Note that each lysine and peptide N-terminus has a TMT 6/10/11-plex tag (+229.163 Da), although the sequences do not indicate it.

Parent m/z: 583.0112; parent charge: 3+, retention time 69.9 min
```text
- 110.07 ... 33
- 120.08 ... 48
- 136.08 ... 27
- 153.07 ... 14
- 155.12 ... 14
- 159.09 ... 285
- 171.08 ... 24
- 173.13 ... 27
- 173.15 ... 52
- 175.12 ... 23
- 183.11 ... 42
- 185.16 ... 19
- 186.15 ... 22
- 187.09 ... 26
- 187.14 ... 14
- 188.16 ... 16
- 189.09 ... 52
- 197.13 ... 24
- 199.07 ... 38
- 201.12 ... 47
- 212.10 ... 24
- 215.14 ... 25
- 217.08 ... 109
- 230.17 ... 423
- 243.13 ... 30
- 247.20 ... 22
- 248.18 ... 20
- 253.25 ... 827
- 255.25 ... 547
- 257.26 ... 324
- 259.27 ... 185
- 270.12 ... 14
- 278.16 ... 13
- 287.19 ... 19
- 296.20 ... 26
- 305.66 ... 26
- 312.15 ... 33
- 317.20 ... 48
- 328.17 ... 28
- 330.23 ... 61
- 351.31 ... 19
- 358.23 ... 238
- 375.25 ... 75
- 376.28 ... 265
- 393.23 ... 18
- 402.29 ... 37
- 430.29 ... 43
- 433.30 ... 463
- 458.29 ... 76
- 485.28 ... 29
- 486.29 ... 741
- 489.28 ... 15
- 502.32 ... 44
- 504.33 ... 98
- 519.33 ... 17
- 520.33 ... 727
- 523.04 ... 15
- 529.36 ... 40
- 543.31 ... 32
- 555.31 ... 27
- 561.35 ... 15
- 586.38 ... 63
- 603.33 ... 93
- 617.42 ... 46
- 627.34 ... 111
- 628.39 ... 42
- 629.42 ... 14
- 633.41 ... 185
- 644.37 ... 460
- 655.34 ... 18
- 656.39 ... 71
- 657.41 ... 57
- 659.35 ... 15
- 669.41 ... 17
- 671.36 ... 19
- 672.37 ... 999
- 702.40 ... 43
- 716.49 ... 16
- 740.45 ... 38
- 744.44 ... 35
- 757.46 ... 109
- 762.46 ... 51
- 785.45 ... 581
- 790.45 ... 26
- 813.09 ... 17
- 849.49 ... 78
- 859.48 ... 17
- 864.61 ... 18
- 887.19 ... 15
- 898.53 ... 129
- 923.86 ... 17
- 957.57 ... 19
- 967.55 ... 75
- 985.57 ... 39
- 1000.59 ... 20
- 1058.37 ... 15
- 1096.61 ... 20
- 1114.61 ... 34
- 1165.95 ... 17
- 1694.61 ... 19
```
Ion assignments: 159.09 Imm-W, 173.13 internal LS-CO, 183.11 internal LS-H2O, 189.09 internal SE-CO, 199.07 internal SE-H2O, 201.12 internal LS, 215.14 internal EL-CO, 217.08 internal SE, 230.17 cleaved tag, 243.13 internal EL, 330.23 a1, 358.23 b1, 376.28 y1, 433.30 y2, 458.29 a2, 486.29 b2, 502.32 y3-H2O, 520.33 y3, 633.41 y4, 644.37 a3, 655.34 b3-NH3, 672.37 b3, 744.44 y5-H2O, 757.46 a4, 762.46 y5, 785.45 b4, 849.49 y6, 898.53 b5, 957.57 a6, 967.55 b6-H2O, 985.57 b6, 1114.61 b7
Rank 1: QQWLLSELSGK (99%)
Modifications: only the fixed ones
Calculated monoisotopic mass: 1746.0082 Da
Share of listed intensity explained: 63%
Protein match: phosphoenolpyruvate carboxylase (KIW84_044165, A0A9D5ASN8)
Residues: 526-536
Organism: Pisum sativum
Precursor neutral mass: 1746.012 Da

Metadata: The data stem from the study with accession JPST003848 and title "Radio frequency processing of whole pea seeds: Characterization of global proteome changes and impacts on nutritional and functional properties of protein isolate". Organism(s): Lathyrus oleraceus subsp. oleraceus. The sample: material: seed protein isolate. Proteins were digested with trypsin. Instrument = Q Exactive.